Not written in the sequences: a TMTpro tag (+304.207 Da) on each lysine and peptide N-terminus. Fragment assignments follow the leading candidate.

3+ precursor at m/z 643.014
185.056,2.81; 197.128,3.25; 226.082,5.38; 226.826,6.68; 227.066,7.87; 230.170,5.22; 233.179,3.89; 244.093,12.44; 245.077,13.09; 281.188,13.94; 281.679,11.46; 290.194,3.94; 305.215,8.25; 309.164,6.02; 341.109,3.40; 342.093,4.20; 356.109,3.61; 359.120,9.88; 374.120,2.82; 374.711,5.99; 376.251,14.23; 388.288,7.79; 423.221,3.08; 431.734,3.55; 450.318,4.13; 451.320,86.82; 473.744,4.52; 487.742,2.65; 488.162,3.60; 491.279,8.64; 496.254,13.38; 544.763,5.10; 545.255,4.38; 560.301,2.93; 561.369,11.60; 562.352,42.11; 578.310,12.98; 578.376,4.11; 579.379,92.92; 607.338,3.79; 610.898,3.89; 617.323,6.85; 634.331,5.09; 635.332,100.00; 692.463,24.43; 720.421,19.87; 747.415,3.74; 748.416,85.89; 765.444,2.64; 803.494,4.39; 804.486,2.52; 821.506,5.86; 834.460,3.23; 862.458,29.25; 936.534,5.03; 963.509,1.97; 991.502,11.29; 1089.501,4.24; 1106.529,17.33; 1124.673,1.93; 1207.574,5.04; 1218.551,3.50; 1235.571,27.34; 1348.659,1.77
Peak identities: 451.320 y1, 579.379 y2, 290.194 y2++, 692.463 y3, 821.506 y4, 936.534 y5, 376.251 b1, 491.279 b2, 578.310 b3, 635.332 b4, 748.416 b5, 862.458 b6, 991.502 b7, 1106.529 b8, 1235.571 b9, 1348.659 b10, 561.369 y2-H2O, 562.352 y2-NH3, 281.679 y2-NH3++, 803.494 y4-H2O, 804.486 y4-NH3, 560.301 b3-H2O, 617.323 b4-H2O, 1089.501 b8-NH3, 1218.551 b9-NH3, 607.338 a4, 720.421 a5, 834.460 a6, 963.509 a7, 1207.574 a9, 226.082 internal NE-H2O, 227.066 internal ED-H2O, 244.093 internal NE, 245.077 internal ED, 341.109 internal NED-H2O, 356.109 internal EDE-H2O, 359.120 internal NED, 374.120 internal EDE, 488.162 internal NEDE, 305.215 intact tag
Likeliest peptide: AS[Formyl]SGLNEDEIQK [highly likely, 85%]
Modified residues: formylation on S2
Chemical formula: C69[13C]14H137N17[15N]4O30
Backbone bonds with an ion: 11 of 11
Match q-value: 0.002
Observed mass: 1926.020 Da

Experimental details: Protease used: trypsin. MS instrument: Orbitrap Fusion Lumos.